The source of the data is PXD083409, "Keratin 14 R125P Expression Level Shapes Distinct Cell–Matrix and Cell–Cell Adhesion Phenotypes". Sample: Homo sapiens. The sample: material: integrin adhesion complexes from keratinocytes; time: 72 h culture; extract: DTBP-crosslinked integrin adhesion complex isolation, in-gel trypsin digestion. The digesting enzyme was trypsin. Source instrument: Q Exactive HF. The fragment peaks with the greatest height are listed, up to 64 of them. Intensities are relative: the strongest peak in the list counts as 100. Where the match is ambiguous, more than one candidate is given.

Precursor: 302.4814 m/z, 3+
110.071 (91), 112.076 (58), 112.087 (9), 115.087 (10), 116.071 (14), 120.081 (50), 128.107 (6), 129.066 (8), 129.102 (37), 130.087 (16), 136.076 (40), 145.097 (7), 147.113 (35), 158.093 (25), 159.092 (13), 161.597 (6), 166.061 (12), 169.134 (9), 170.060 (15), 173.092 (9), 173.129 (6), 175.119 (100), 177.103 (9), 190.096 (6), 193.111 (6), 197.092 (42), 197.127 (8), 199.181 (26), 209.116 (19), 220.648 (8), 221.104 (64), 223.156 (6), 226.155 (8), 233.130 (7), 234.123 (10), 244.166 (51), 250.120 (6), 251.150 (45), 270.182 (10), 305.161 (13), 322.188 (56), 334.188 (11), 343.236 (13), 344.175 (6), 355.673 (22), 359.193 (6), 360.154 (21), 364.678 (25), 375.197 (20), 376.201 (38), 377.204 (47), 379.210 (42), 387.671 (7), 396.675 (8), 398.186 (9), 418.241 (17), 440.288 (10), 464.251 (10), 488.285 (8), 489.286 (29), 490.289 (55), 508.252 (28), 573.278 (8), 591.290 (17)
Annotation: 175.119 (y1 +R) | 322.188 (y2 +F) | 161.597 (y2^2) | 379.210 (y3 +G) | 508.252 (y4 +E) | 396.675 (y6^2 +HM(ox)) | 251.150 (b2 +LH) | 398.186 (b3 +M(ox)) | 158.093 (y1-NH3) | 305.161 (y2-NH3) | 591.290 (y5-CH4SO) | 364.678 (y6-CH4SO^2) | 387.671 (y6-H2O^2) | 334.188 (b3-CH4SO) | 223.156 (a2) | 110.071 (H immonium) | 112.087 (R-NH3 immonium) | 120.081 (F immonium)
Call: LHM(ox)EGFR [confident]
PTMs: oxidation on M3 | Theoretical neutral mass: 904.4225 Da | Error: -0.2 ppm | Share of listed intensity explained: 38% | Protein: Protein lin-28 homolog A (LIN28A, Q9H9Z2) | Organism: Homo sapiens | Measured neutral mass: 904.422 Da